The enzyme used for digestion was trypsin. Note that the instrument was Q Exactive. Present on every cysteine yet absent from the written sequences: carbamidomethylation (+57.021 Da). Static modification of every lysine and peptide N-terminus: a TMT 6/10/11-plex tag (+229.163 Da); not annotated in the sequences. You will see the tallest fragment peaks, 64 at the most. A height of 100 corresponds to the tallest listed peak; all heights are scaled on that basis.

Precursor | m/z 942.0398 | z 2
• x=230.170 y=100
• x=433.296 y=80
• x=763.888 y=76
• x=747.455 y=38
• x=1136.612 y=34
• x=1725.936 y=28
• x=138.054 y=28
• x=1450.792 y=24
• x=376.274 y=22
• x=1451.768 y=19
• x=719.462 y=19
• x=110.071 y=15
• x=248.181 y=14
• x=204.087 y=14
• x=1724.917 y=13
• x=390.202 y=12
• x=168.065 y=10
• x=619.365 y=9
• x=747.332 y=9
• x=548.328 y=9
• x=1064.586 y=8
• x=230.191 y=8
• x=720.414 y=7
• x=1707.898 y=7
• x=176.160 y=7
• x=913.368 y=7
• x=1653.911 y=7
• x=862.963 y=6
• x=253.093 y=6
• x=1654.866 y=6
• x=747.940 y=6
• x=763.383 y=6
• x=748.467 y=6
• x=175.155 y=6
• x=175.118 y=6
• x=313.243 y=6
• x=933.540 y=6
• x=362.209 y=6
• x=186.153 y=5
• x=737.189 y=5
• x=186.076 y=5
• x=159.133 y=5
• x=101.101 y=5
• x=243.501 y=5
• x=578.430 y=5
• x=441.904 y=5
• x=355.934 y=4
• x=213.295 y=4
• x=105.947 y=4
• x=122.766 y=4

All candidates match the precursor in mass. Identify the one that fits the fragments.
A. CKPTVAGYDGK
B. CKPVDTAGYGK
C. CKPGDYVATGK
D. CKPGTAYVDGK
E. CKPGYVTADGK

Option E: CKPGYVTADGK. Count of matched b and y ions: 7 for A, 6 for B, 6 for C, 7 for D and 10 for E.

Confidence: very strong
Peaks accounted for: y1 +K = 376.274, y2 +G = 433.296, y3 +D = 548.328, y4 +A = 619.365, y5 +T = 720.414, y9 = 1136.612, b1 +C = 390.202, b2 +K = 747.455, b5 +PGY = 1064.586, b9 = 1450.792, a1 = 362.209, a2 = 719.462, parent-NH3²⁺ = 933.540, tag ion = 230.170